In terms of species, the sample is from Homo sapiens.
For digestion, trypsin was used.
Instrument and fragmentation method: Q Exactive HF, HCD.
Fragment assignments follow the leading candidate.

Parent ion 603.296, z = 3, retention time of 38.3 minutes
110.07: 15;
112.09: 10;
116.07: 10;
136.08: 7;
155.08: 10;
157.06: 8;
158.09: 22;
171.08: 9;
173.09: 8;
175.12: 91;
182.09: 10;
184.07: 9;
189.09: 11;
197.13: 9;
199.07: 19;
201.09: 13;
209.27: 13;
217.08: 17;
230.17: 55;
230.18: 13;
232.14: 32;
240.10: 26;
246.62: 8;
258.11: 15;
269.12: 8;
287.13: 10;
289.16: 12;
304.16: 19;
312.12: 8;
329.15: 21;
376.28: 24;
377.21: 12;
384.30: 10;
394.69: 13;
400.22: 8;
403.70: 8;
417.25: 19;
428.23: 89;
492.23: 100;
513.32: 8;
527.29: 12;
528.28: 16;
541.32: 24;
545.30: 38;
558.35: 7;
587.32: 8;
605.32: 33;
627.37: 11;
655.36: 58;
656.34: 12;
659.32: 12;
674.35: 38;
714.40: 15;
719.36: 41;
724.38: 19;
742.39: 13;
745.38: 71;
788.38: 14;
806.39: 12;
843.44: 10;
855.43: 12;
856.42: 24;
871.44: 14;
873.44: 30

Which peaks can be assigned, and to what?
y1 +R = 175.12; y2 +E = 304.16; y3 +L = 417.25; y4 +Q = 545.30; y5 +E = 674.35; y6 +A = 745.38; y7 +Q = 873.44; b1 +[TMT6plex]-M[Oxidation] = 377.21; b2 +D = 492.23; b3 +L = 605.32; b4 +N = 719.36; b5 +S = 806.39; y1-NH3 = 158.09; y2-NH3 = 287.13; y3-NH3 = 400.22; y4-H2O = 527.29; y4-NH3 = 528.28; y5-H2O = 656.34; y7-H2O = 855.43; y7-NH3 = 856.42; b2-CH4SO = 428.23; b3-CH4SO = 541.32; b4-CH4SO = 655.36; b5-CH4SO = 742.39; b5-H2O = 788.38; b6-CH4SO = 871.44; AE-CO internal = 173.09; SE-CO internal = 189.09; SE-H2O internal = 199.07; AE internal = 201.09; SE internal = 217.08; EQ-H2O internal = 240.10; EQ internal = 258.11; EQA internal = 329.15; Imm-R-NH3 = 112.09; intact tag = 230.17

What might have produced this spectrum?
[TMT6plex]-M[Oxidation]DLNSEQAEQLER
Assignment confidence: 99%

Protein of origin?
Protein FAM98B (FAM98B, Q52LJ0), residues 197 to 209.